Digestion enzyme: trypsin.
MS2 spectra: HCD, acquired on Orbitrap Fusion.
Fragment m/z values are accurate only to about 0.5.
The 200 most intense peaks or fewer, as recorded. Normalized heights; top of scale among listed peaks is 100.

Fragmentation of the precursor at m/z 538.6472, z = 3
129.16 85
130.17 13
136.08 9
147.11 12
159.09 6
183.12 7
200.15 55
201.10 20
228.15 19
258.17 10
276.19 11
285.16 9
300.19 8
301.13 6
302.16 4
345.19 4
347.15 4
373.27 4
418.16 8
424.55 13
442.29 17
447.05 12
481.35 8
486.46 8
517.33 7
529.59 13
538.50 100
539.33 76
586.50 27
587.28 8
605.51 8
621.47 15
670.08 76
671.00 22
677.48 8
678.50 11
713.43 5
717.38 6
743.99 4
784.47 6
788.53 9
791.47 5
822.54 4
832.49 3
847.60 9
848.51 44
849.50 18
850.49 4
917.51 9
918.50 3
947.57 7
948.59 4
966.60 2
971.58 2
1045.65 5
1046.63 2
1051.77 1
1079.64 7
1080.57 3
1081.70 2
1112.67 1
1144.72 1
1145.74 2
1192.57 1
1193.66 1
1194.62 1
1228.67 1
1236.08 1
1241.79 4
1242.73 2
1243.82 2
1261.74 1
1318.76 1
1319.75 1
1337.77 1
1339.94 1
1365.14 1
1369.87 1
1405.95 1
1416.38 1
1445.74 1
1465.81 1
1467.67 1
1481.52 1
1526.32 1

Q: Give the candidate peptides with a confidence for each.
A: {"KFPPVKEAAESGIIK": "confident"}

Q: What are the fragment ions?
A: y1-H2O 129.16, y1 147.11, b2-H2O 258.17, b2 276.19, b5²⁺ 285.16, b8³⁺ 300.19, a3 345.19, a4 442.29, y13³⁺ 447.05, y5 517.33, b12²⁺ or y12²⁺ 621.47, y13²⁺ 670.08, y7 717.38, y8 788.53, y9 917.51, y9 M+1 918.50, y10 1045.65, y10 M+1 1046.63, b10-H2O 1079.64, y11 1144.72

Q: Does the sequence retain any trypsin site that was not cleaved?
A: The sequence shows 2: after K1 and K6.

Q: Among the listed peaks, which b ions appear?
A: b2, b5 and b8.

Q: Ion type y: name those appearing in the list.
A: y1, y5, y7, y8, y9, y10, y11 and y13.

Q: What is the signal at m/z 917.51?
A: m/z 917.51 corresponds to y9, i.e. the last 9 residues (EAAESGIIK), charge 1+.